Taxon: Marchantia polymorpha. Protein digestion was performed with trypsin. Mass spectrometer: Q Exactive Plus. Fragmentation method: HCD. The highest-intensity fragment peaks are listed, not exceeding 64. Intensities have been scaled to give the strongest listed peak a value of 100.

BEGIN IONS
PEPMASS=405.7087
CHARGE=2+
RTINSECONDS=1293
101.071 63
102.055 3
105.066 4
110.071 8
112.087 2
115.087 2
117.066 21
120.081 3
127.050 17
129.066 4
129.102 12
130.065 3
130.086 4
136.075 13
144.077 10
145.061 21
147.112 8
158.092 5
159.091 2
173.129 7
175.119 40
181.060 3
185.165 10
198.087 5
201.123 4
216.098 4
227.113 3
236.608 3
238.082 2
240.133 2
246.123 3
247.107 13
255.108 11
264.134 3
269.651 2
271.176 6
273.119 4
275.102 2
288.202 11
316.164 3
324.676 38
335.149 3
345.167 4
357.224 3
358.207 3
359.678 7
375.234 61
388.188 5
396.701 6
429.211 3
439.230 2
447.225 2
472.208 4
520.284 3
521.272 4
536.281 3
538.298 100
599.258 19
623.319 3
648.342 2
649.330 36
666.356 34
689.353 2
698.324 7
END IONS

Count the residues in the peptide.
7 residues long.

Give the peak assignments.
Q immonium (101.071); R-NH3 immonium (112.087); a2 (117.066); b2-H2O (127.050); Y immonium (136.075); b2 (145.061); y1-NH3 (158.092); internal-SI-CO (173.129); y1 (175.119); internal-SQ-H2O (198.087); internal-SI (201.123); internal-SQ (216.098); b3-H2O (255.108); y4 2+ (269.651); y2-NH3 (271.176); b3 (273.119); y2 (288.202); y5-H2O 2+ (324.676); y3-H2O (357.224); y3-NH3 (358.207); y3 (375.234); p-H2O 2+ (396.701); y4-H2O (520.284); y4-NH3 (521.272); y4 (538.298); y5-H2O (648.342); y5-NH3 (649.330); y5 (666.356)

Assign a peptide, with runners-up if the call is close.
GSQYSIR
ID confidence: almost certain, 99%